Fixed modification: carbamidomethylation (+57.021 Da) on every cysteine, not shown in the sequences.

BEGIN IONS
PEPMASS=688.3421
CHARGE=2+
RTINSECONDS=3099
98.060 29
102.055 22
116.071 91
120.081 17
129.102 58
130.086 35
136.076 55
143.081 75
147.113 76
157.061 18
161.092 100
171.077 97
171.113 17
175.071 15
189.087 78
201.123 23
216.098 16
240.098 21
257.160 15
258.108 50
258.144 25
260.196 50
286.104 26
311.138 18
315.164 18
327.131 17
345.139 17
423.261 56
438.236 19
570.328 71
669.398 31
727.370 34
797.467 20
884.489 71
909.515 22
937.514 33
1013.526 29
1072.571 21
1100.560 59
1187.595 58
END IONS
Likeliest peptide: STSSESQVFYLK [99%]
Formula: C61H94N14O22; Share of listed intensity explained: 69%; Bond coverage: 9 of 11; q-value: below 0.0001; Source protein: 14-3-3 domain-containing protein (DPMN_189858, A0A9D4IB75); Protein positions: 116-127; Order not fixed by the main ion series: S1-T2, S6-Q7
Labelled peaks: 147.11 [y1] | 260.20 [y2] | 423.26 [y3] | 570.33 [y4] | 669.40 [y5] | 884.49 [y7] | 1013.53 [y8] | 1100.56 [y9] | 1187.60 [y10] | 189.09 [b2] | 129.10 [y1-H2O] | 130.09 [y1-NH3] | 171.08 [b2-H2O] | 258.11 [b3-H2O] | 345.14 [b4-H2O] | 161.09 [a2] | 157.06 [internal SS-H2O] | 175.07 [internal SS] | 216.10 [internal SQ] | 311.14 [internal FY] | 315.16 [internal SQV] | 102.06 [E immonium] | 120.08 [F immonium] | 136.08 [Y immonium]

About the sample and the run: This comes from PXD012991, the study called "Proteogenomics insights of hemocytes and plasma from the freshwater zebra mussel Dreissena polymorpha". Sample: Dreissena polymorpha. Protease for the digest: trypsin. The measurements were made on Q Exactive.